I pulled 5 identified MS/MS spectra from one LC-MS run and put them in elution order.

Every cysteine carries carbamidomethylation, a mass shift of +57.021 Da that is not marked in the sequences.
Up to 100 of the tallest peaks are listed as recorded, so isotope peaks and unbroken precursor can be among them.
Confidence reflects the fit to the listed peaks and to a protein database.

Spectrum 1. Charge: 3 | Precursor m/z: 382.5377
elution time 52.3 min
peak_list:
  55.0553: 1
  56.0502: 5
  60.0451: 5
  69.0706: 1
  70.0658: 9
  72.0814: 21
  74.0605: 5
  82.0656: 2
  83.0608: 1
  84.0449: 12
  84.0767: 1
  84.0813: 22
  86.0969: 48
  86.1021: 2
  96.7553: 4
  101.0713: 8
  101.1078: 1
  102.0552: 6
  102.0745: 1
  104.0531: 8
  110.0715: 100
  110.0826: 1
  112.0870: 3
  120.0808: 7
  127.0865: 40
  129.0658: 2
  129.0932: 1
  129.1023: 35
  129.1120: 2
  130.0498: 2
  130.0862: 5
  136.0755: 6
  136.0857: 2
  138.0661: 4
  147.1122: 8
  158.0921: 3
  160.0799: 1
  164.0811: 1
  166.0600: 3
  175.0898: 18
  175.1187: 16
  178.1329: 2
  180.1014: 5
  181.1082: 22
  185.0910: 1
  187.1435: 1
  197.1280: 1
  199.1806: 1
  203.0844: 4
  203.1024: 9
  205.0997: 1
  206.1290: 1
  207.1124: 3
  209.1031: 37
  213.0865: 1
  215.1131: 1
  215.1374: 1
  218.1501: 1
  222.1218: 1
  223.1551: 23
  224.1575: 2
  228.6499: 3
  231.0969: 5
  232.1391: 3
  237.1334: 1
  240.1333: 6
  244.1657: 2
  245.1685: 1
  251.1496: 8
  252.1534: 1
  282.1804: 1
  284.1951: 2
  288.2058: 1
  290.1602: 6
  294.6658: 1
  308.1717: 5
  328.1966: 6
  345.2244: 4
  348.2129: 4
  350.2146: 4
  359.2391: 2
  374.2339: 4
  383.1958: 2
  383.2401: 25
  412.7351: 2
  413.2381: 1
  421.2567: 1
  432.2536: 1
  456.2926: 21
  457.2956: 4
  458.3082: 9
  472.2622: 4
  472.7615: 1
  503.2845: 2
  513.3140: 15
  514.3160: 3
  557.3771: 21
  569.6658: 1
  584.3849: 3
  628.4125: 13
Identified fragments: 175.12 [y1 +R]; 288.21 [y2 +L]; 359.24 [y3 +A]; 456.29 [y4 +P]; 228.65 [y4++]; 584.38 [y5 +K]; 472.26 [y8++ +TEE]; 203.08 [b2 +AM]; 158.09 [y1-NH3]; 348.21 [y6-H2O++]; 412.74 [y7-H2O++]; 175.09 [a2]; 282.18 [internal PAL]; 70.07 [imm. P]; 74.06 [imm. T]; 84.04 [imm. E-H2O]; 84.08 [imm. K-NH3]; 86.10 [imm. L/I]; 101.11 [imm. K]; 102.06 [imm. E]; 104.05 [imm. M]; 112.09 [imm. R-NH3]; 129.11 [imm. R]; 413.24 [y7-H2O++ isotope]; 457.30 [y4 isotope]; 472.76 [y8++ isotope]
Assignment: AMTEEKPALR [high, 99%]
Apparently also in the isolation window: HAVILGR (2+), giving 209.10 [b2]; 232.14 [y2]; 308.17 [b3]; 345.22 [y3]; 421.26 [b4]; 458.31 [y4]; 557.38 [y5]; 628.41 [y6]

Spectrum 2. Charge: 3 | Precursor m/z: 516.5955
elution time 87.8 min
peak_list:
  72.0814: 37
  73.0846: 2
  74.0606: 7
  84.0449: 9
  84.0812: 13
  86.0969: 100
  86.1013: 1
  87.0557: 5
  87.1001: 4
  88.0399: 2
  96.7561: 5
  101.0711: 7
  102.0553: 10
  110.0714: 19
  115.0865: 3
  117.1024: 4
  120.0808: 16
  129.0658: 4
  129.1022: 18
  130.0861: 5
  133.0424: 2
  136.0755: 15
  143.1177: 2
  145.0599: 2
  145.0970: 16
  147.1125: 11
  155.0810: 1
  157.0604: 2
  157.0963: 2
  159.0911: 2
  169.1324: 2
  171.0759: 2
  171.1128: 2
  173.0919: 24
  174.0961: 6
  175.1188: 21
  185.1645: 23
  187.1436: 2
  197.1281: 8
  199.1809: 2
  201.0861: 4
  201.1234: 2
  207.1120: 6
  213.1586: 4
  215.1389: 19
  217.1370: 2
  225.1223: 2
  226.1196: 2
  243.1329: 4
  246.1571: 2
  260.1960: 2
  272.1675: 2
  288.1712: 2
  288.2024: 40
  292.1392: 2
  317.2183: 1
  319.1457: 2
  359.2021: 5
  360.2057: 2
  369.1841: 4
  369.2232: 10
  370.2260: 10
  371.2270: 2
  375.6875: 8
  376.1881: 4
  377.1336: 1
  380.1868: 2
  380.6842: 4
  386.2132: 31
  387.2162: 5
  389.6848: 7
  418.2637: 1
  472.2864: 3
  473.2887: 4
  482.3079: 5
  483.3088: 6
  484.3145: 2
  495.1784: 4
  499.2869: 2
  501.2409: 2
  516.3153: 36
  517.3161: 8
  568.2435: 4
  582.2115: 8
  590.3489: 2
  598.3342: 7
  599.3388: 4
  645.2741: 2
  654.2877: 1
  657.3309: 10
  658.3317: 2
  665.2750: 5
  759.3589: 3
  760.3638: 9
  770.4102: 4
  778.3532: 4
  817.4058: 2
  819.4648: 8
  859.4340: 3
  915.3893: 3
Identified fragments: 175.12 [y1 +R]; 386.21 [y3 +PN]; 501.24 [y4 +D]; 657.33 [y6 +GV]; 770.41 [y7 +L]; 665.28 [b5]; 778.35 [b6 +I]; 389.68 [b6++]; 369.18 [y3-NH3]; 380.68 [b6-H2O++]; 72.08 [imm. V]; 84.04 [imm. E-H2O]; 86.10 [imm. L/I]; 87.06 [imm. N]; 88.04 [imm. D]; 102.06 [imm. E]; 110.07 [imm. H]; 120.08 [imm. F]; 73.08 [imm. V isotope]; 87.10 [imm. L/I isotope]; 387.22 [y3 isotope]; 658.33 [y6 isotope]
Assignment: FNHHEILGVDPNR [high, 99%]

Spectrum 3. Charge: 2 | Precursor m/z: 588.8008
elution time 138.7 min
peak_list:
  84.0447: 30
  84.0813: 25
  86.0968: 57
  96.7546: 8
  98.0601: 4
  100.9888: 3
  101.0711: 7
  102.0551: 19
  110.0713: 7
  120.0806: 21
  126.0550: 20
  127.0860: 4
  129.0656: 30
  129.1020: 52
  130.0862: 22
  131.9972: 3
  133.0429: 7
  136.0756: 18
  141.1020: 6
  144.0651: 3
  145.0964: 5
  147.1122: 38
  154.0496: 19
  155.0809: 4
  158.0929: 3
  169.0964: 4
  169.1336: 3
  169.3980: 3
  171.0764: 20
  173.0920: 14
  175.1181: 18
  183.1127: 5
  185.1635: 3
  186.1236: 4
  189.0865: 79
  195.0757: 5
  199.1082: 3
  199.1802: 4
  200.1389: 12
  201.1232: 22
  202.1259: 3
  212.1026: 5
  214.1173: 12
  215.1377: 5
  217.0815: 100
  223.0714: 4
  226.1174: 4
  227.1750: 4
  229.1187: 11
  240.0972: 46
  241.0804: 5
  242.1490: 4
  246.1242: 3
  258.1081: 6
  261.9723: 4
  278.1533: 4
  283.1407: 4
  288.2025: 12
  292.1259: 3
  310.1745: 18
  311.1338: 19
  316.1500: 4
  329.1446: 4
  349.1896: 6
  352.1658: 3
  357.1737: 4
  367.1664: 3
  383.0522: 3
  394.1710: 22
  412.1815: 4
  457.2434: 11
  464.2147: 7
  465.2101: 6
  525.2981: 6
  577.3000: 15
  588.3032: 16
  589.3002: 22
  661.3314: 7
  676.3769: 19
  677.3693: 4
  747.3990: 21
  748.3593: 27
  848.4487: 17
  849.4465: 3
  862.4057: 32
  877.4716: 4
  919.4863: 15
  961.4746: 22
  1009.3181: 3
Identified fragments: 147.11 [y1 +K]; 278.15 [y2 +M]; 349.19 [y3 +A]; 464.21 [y4 +D]; 577.30 [y5 +I]; 676.38 [y6 +V]; 747.40 [y7 +A]; 848.45 [y8 +T]; 919.49 [y9 +A]; 258.11 [b2 +EQ]; 329.14 [b3 +A]; 129.10 [y1-H2O]; 130.09 [y1-NH3]; 240.10 [b2-H2O]; 241.08 [b2-NH3]; 311.13 [b3-H2O]; 412.18 [b4-H2O]; 102.06 [a1]; 84.04 [imm. E-H2O]; 84.08 [imm. K-NH3]; 86.10 [imm. L/I]; 101.07 [imm. Q]; 849.45 [y8 isotope]
Assignment: EQATAVIDAMK [high, 99%]

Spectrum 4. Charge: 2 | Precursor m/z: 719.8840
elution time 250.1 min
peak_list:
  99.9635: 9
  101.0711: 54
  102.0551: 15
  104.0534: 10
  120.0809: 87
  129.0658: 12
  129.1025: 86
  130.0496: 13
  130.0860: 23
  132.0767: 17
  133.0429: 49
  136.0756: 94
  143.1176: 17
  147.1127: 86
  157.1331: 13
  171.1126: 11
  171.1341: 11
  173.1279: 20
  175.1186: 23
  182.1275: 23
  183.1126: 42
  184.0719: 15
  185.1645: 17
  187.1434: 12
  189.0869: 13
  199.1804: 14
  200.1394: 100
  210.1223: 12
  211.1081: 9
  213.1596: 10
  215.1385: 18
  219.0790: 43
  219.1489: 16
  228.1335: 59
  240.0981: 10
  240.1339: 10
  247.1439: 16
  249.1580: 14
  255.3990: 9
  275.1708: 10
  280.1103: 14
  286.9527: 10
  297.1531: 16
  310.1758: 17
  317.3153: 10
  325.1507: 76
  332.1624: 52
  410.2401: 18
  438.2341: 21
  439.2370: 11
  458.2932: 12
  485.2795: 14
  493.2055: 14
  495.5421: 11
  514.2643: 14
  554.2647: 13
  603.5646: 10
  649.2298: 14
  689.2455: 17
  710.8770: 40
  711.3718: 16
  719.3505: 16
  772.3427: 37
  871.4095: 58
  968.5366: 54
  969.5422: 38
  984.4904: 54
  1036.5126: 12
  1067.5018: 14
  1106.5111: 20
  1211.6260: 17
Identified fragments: 147.11 [y1 +K]; 310.18 [y2 +Y]; 514.26 [y4 +FG]; 772.34 [y6 +EE]; 871.41 [y7 +V]; 984.49 [y8 +L]; 1211.63 [y10 +NL]; 228.13 [b2 +QV]; 129.10 [y1-H2O]; 130.09 [y1-NH3]; 210.12 [b2-H2O]; 211.11 [b2-NH3]; 325.15 [b3-NH3]; 438.23 [b4-NH3]; 101.07 [a1]; 200.14 [a2]; 710.88 [prec-H2O++]; 185.16 [internal LV-CO]; 213.16 [internal LV]; 102.06 [imm. E]; 120.08 [imm. F]; 136.08 [imm. Y]; 439.24 [b4-NH3 isotope]
Assignment: QVNLLVEEFGYK [high, 99%]

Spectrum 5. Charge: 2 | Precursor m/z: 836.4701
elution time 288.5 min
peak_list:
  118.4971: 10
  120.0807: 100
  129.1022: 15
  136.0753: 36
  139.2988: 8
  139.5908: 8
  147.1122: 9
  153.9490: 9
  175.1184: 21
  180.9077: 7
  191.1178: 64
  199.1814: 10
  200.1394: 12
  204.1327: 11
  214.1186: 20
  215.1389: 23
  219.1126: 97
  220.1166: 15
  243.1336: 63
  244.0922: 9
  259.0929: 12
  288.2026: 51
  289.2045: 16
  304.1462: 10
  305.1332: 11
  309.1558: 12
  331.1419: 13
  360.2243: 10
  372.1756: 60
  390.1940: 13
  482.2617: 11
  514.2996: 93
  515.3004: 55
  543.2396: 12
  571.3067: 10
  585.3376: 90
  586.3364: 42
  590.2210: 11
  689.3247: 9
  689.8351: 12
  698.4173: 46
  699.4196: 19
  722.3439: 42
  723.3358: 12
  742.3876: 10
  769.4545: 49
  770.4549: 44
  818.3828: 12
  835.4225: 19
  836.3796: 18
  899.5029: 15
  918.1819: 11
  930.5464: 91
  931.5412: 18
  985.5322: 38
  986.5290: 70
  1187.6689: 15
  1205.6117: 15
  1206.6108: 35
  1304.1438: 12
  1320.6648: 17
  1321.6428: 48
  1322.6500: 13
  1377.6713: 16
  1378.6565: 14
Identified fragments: 147.11 [y1 +K]; 204.13 [y2 +G]; 360.22 [y4 +GV]; 930.55 [y9]; 1187.67 [y12 +SGI]; 243.13 [b2 +IE]; 372.18 [b3 +E]; 742.39 [b7]; 129.10 [y1-H2O]; 585.34 [y12-H2O++]; 215.14 [a2]; 214.12 [internal GVG]; 120.08 [imm. F]
Assignment: IEELSGIPVQFVGVGK [fairly high, 90%]
Apparently also in the isolation window: FAMDGYSEALAPELR (2+), giving 175.12 [y1]; 219.11 [b2]; 288.20 [y2]; 514.30 [y4]; 698.42 [y6]; 769.45 [y7]; 985.53 [y9]; 1205.61 [y11]

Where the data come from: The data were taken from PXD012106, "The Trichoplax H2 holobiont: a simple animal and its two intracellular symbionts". Derived from Trichoplax sp. H2. The sample was digested using trypsin. How were the spectra acquired? On Q Exactive, using HCD.